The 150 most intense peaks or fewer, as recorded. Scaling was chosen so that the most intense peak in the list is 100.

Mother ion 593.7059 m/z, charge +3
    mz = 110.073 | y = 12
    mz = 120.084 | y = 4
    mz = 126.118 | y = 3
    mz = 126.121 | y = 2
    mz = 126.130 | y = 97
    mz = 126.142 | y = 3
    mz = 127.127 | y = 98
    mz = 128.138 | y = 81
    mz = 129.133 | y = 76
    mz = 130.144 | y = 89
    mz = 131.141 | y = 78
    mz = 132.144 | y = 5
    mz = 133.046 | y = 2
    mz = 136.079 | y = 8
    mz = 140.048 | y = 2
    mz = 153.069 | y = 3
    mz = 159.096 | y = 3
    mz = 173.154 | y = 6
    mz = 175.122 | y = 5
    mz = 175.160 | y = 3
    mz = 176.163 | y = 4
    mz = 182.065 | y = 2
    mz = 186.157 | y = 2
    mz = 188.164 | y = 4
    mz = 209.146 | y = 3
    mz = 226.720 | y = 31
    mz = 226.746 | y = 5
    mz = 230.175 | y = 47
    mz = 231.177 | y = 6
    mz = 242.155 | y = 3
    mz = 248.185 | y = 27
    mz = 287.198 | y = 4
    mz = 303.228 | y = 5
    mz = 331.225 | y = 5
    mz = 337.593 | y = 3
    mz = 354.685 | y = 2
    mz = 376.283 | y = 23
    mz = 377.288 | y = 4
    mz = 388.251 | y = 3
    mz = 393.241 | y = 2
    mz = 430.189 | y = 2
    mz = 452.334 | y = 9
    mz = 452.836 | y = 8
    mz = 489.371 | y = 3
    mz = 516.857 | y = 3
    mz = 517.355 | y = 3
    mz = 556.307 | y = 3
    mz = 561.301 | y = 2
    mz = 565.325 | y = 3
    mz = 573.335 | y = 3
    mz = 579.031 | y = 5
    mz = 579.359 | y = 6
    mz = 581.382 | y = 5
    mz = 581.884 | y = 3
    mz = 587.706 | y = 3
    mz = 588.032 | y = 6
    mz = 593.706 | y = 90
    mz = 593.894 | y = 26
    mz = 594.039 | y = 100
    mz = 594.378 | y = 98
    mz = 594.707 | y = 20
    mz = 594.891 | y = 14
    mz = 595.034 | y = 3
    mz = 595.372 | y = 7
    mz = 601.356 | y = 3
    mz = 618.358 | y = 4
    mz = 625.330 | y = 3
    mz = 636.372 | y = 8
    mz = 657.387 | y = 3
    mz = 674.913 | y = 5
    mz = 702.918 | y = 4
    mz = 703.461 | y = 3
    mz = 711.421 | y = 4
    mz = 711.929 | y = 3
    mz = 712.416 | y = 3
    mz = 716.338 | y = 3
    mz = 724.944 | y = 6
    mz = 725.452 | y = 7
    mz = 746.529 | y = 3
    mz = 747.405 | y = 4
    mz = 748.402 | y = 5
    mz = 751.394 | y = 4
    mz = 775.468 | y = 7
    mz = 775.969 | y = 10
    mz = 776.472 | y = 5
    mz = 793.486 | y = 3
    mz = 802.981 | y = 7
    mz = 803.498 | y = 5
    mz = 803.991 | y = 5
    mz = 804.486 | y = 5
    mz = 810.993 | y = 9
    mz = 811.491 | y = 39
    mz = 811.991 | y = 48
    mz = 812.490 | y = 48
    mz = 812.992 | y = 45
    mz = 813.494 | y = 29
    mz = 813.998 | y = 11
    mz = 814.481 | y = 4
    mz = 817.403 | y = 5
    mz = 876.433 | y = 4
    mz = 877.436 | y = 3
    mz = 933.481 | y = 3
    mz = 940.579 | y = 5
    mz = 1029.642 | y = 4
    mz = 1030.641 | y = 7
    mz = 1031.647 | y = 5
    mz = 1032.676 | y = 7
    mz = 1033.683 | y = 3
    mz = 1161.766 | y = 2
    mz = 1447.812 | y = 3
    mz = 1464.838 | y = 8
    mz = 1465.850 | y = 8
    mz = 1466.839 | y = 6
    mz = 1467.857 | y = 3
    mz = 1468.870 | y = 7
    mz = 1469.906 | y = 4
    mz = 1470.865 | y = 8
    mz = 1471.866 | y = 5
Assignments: y1 +K[TMT6plex] at 376.283, y4^2+ +GLK[TMT6plex] at 452.334, y5^2+ +E at 516.857, y6 +E at 1161.766, y6^2+ at 581.382, y8^2+ +TW at 724.944, b1 +[TMT6plex]-T at 331.225, b3 +TW at 618.358, b4 +E at 747.405, b6 +EG at 933.481, a1 at 303.228, p-H2O^3+ at 587.706, p-NH3^3+ at 588.032, p^3+ at 593.706, imm(W) at 159.096, whole tag at 230.175, tag reporter at 126.118, tag reporter at 126.121, tag reporter at 126.130, tag reporter at 127.127, tag reporter at 128.138, tag reporter at 129.133, tag reporter at 130.144, tag reporter at 131.141, tag reporter 13C at 132.144, whole tag 13C at 231.177, y1 13C at 377.288, y4^2+ 13C at 452.836, y5^2+ 13C at 517.355, y6^2+ 13C at 581.884, p^3+ 13C at 594.039, p^3+ 13C2 at 594.378, p^3+ 13C3 at 594.707, y8^2+ 13C at 725.452
Candidates:
1) [TMT6plex]-TTWEEGLK[TMT6plex]K[TMT6plex]	very high
PTMs: a TMT 6/10/11-plex tag on the N-terminus, a TMT 6/10/11-plex tag on K8 and a TMT 6/10/11-plex tag on K9; Molecular formula: C73[13C]12H138N15[15N]3O22; Calculated monoisotopic mass: 1778.0547 Da; Bonds covered: 6 of 8; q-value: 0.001; From protein: Trifunctional UDP-glucose 4,6-dehydratase/UDP-4-keto-6-deoxy-D-glucose 3,5-epimerase/UDP-4-keto-L-rhamnose-reductase RHM1 (RHM1, Q9SYM5); Protein positions: 306-314; Observed mass: 1778.096 Da; Residues the ladder does not order: T2-W3, L7-K8

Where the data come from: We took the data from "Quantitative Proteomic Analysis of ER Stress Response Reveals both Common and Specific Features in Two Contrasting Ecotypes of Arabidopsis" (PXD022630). The sample was sourced from Arabidopsis thaliana. Sample conditions: material: whole seedlings. Protease: trypsin. Which instrument and fragmentation? Q Exactive and HCD.